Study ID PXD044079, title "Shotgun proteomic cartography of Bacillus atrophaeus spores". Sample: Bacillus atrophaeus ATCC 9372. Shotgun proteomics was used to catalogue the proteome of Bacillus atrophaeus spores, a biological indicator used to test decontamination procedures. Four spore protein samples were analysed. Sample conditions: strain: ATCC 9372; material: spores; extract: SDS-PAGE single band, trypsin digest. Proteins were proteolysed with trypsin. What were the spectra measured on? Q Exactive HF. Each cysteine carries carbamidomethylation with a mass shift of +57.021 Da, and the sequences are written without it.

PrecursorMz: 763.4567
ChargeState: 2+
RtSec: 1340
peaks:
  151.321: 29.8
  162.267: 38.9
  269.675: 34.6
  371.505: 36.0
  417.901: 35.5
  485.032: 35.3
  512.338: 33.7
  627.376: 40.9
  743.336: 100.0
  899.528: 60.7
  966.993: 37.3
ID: KIAEGKPAKDVLTR (0.60); alternatively another sequence or form (0.40)
Marked peaks: [(627.376, "b6"), (899.528, "y8")]